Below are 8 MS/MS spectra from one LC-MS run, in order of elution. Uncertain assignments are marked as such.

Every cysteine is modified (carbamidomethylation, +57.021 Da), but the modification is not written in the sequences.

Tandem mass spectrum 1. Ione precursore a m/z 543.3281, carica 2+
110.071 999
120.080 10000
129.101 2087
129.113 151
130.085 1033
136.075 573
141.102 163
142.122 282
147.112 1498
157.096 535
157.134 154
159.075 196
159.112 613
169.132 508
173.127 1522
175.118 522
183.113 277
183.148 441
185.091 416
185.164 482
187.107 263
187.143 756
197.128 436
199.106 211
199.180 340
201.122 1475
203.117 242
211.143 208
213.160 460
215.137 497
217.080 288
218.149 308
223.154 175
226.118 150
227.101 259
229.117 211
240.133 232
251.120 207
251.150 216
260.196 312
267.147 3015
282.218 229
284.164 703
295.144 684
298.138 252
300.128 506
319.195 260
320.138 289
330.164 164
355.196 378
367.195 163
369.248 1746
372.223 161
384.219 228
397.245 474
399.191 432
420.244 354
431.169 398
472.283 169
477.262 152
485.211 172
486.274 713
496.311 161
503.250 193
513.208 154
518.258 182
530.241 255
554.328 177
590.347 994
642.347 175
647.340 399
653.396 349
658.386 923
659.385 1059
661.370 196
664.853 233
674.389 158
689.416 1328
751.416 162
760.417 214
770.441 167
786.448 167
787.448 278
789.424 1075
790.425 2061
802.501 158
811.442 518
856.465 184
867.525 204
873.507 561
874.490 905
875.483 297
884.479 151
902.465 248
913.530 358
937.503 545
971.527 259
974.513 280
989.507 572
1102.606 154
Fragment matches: 147.11 (y1), 218.15 (y2), 319.20 (y3), 420.24 (y4), 590.35 (y6), 689.42 (y7), 802.50 (y8), 201.12 (b2), 284.16 (b3), 397.25 (b4), 496.31 (b5), 129.10 (y1-18), 130.09 (y1-17), 867.53 (y9-18), 183.11 (b2-18), 173.13 (a2), 369.25 (a4)
Possible peptides:
  SIT(-h2o)IVGITTAK 0.90
Calculated monoisotopic mass: 1084.6492 Da | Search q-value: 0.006 | Residues whose order the peaks leave open: S1-I2, G6-I7

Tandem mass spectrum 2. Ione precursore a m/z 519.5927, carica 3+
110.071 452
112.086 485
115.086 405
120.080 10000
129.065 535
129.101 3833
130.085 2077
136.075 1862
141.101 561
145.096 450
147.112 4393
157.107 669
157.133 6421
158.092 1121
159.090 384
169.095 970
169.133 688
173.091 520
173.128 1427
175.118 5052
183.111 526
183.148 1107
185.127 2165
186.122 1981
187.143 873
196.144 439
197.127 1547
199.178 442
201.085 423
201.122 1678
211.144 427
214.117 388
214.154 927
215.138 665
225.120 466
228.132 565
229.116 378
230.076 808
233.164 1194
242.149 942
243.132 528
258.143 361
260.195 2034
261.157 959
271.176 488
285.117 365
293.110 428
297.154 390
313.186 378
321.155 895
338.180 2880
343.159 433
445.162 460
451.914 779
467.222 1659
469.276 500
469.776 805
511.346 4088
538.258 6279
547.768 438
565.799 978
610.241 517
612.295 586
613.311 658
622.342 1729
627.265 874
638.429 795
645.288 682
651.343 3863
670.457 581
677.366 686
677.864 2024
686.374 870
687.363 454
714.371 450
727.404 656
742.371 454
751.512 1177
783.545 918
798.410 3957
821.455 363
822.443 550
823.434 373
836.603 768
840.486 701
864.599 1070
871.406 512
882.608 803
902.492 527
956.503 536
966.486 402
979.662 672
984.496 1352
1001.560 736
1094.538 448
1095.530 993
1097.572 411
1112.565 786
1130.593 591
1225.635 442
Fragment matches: 175.12 (y1), 338.18 (y2), 467.22 (y3), 538.26 (y4), 651.34 (y5), 798.41 (y6), 228.13 (b2), 343.16 (b3), 157.11 (y1-18), 158.09 (y1-17), 321.16 (y2-17), 627.27 (b6-18), 445.16 (internal NDSQ), 112.09 (imm(R-17)), 120.08 (imm(F)), 136.08 (imm(Y))
Possible peptides:
  INDSQSLFLAEYR via the M+1 peak 0.99
Calculated monoisotopic mass: 1554.7678 Da | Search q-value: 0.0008 | Residues whose order the peaks leave open: I1-N2, S4-L7

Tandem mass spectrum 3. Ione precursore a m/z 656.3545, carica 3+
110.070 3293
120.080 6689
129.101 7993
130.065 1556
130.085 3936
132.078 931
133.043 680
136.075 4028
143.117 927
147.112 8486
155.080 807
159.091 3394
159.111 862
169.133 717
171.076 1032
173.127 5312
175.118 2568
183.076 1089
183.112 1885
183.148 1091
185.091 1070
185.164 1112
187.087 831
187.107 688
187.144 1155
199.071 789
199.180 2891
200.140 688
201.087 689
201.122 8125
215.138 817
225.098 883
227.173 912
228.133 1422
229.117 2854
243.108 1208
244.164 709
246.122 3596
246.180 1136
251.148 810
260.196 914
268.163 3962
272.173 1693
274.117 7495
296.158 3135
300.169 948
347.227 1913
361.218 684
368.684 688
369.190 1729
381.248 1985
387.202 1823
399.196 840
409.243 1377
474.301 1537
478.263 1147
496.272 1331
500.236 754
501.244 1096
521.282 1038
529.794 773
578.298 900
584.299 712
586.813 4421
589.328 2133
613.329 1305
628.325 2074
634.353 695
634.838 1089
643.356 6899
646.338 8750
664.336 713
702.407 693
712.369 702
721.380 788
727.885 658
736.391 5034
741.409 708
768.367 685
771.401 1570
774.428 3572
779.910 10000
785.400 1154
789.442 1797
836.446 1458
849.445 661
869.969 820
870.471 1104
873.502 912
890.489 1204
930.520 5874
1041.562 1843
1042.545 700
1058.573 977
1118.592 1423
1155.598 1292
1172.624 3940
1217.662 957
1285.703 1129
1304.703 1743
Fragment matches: 147.11 (y1), 246.18 (y2), 347.23 (y3), 646.34 (y6), 774.43 (y7), 873.50 (y8), 930.52 (y9), 1058.57 (y10), 529.79 (y10(2+)), 1172.62 (y11), 586.81 (y11(2+)), 1285.70 (y12), 643.36 (y12(2+)), 736.39 (y13(2+)), 779.91 (y14(2+)), 836.45 (y15(2+)), 183.08 (b2), 296.16 (b3), 409.24 (b4), 496.27 (b5), 129.10 (y1-18), 130.09 (y1-17), 628.33 (y6-18), 1041.56 (y10-17), 521.28 (y10-17(2+)), 1155.60 (y11-17), 578.30 (y11-17(2+)), 634.35 (y12-18(2+)), 634.84 (y12-17(2+)), 727.89 (y13-17(2+)), 771.40 (y14-17(2+)), 478.26 (b5-18), 664.34 (b6-18), 1304.70 (b12-17), 155.08 (a2), 268.16 (a3), 381.25 (a4), 173.13 (internal IS-28), 183.11 (internal IS-18), 185.09 (internal PS), 199.18 (internal II-28), 200.14 (internal LN-28), 201.12 (internal IS), 227.17 (internal II), 228.13 (internal LN), 243.11 (internal NQ), 246.12 (internal SW-28), 272.17 (internal WL-28), 274.12 (internal SW), 300.17 (internal WL), 369.19 (internal ISW-18), 387.20 (internal ISW), 399.20 (internal NQGV), 501.24 (internal SWLN), 159.09 (imm(W))
Possible peptides:
  (pyro)-EAIISWLNQGVKPSDTVK 0.70
  anything else 0.30

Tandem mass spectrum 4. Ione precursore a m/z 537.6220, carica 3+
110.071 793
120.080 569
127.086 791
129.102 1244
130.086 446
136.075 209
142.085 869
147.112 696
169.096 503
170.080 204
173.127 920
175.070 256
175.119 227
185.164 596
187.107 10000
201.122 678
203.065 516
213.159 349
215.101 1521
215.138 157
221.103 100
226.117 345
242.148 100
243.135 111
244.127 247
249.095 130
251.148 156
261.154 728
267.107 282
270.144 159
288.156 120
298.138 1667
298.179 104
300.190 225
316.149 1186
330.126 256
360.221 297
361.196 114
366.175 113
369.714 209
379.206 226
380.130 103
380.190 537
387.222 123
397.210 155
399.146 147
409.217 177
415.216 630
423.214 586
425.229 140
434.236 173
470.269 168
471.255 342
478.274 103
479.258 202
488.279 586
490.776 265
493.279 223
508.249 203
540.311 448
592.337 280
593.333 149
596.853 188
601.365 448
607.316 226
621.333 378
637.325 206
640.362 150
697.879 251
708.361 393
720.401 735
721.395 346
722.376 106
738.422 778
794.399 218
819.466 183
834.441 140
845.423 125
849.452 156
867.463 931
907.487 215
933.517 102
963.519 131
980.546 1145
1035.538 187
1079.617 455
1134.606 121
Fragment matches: 147.11 (y1), 738.42 (y6), 369.71 (y6(2+)), 980.55 (y8), 490.78 (y8(2+)), 596.85 (y10(2+)), 187.11 (b2), 379.21 (b7(2+)), 129.10 (y1-18), 130.09 (y1-17), 720.40 (y6-18), 721.40 (y6-17), 361.20 (y6-17(2+)), 834.44 (y7-18), 963.52 (y8-17), 169.10 (b2-18), 399.15 (b4-18), 330.13 (internal VDD), 120.08 (imm(F))
Possible peptides:
  SVDDVLKNSMFLLK via the M+2 peak 0.35
  anything else 0.65

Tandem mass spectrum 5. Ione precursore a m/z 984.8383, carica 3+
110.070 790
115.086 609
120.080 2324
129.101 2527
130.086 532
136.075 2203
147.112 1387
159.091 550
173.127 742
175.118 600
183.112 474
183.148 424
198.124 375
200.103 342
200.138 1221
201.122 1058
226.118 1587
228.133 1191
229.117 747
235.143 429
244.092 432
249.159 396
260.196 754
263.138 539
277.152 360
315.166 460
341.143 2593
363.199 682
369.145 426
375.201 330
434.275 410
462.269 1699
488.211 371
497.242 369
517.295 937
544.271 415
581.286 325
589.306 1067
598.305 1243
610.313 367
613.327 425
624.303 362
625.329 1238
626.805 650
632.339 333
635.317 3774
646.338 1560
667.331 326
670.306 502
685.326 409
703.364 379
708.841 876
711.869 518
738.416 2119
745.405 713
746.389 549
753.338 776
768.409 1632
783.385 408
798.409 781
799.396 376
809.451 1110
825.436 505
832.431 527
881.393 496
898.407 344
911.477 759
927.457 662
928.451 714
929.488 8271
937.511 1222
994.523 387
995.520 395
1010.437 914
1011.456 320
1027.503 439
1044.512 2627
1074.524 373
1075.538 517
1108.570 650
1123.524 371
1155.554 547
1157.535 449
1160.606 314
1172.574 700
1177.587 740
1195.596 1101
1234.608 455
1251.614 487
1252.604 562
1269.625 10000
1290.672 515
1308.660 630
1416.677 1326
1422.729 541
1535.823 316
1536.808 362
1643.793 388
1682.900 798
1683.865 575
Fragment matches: 147.11 (y1), 260.20 (y2), 517.30 (y4), 646.34 (y5), 745.41 (y6), 832.43 (y7), 929.49 (y8), 1044.51 (y9), 1172.57 (y10), 1269.63 (y11), 635.32 (y11(2+)), 200.14 (b2), 363.20 (b3), 462.27 (b4), 625.33 (b5), 738.42 (b6), 809.45 (b7), 937.51 (b8), 994.52 (b9), 1108.57 (b10), 1195.60 (b11), 598.31 (b11(2+)), 1422.73 (b13), 711.87 (b13(2+)), 1535.82 (b14), 768.41 (b14(2+)), 129.10 (y1-18), 130.09 (y1-17), 911.48 (y8-18), 1155.55 (y10-17), 1251.61 (y11-18), 1252.60 (y11-17), 626.81 (y11-17(2+)), 183.11 (b2-17), 1177.59 (b11-18), 589.31 (b11-18(2+)), 1290.67 (b12-18), 434.28 (a4), 173.13 (internal SI-28), 198.12 (internal PQ-28), 200.10 (internal AQ), 201.12 (internal SI), 226.12 (internal PQ), 228.13 (internal IN), 229.12 (internal VE), 235.14 (internal YV-28), 244.09 (internal QD), 249.16 (internal YL-28), 263.14 (internal YV), 277.15 (internal YL), 315.17 (internal NSI), 341.14 (internal PQD), 375.20 (internal NLF), 488.21 (internal FPQD), 120.08 (imm(F)), 136.08 (imm(Y)), 995.52 (b9 isotope)
Possible peptides:
  KAYVYLAQGNSINLFPQDPSVEQELK via the M+1 peak 0.99
Calculated monoisotopic mass: 2950.5076 Da | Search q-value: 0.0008 | Residues whose order the peaks leave open: K1-A2, I12-N13, Q23-E24

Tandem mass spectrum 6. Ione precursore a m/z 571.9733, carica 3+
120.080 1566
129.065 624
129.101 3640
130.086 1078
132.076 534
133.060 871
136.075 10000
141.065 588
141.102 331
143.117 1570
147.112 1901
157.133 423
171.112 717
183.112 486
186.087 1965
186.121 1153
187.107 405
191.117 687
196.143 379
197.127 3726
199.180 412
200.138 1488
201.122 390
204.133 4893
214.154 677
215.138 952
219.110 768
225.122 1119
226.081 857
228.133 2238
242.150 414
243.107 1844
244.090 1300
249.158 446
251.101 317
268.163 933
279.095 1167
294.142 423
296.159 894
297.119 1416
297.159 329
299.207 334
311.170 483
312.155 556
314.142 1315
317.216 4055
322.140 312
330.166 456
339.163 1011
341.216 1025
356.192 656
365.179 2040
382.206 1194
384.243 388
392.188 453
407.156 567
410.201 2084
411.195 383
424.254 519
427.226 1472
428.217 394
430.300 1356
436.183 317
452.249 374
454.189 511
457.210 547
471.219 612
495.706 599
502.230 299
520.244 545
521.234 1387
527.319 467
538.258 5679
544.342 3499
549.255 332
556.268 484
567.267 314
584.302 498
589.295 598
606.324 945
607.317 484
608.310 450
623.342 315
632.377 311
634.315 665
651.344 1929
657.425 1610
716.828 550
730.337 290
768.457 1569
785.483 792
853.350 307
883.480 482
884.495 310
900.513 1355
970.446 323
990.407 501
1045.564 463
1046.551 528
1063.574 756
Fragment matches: none made
Possible peptides: unknown

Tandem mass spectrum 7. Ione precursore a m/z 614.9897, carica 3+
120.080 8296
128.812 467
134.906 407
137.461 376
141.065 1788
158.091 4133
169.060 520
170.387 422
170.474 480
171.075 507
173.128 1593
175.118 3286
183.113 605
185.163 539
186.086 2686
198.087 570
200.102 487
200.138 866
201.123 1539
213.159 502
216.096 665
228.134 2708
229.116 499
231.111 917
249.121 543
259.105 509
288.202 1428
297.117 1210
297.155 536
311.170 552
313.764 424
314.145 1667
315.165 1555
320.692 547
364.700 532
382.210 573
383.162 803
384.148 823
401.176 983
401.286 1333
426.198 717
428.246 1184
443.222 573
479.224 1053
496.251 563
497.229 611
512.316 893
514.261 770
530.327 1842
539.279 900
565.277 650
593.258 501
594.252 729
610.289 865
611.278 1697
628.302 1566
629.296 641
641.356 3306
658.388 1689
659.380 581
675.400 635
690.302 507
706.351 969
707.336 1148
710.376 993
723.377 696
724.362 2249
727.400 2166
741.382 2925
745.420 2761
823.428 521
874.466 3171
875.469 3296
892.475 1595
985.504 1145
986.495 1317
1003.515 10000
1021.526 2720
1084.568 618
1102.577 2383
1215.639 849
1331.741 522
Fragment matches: none made
Possible peptides: unassigned

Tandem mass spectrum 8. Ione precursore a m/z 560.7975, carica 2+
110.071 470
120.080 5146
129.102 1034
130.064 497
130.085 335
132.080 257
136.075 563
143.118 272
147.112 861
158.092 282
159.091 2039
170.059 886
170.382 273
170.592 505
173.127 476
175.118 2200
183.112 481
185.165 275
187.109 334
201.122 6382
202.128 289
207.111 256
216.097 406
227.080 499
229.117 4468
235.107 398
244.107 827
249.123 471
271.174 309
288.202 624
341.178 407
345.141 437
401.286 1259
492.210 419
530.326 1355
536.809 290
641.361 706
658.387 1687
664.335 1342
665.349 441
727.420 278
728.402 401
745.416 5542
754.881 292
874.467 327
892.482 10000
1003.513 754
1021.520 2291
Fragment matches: 175.12 (y1), 288.20 (y2), 401.29 (y3), 530.33 (y4), 658.39 (y5), 745.42 (y6), 892.48 (y7), 1021.52 (y8), 229.12 (b2), 158.09 (y1-17), 271.17 (y2-17), 641.36 (y5-17), 874.47 (y7-18), 1003.51 (y8-18), 201.12 (a2), 207.11 (internal FS-28), 216.10 (internal SQ), 235.11 (internal FS), 345.14 (internal SQE), 492.21 (internal EFSQ), 120.08 (imm(F))
Possible peptides:
  VEFSQEIIR 0.99
Calculated monoisotopic mass: 1119.5924 Da | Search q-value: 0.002 | Cleavage: one end was not made by the enzyme | Residues whose order the peaks leave open: none

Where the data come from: For digestion, trypsin was used. The peptide ions were fragmented by HCD; the mass spectrometer was Orbitrap Exploris 480.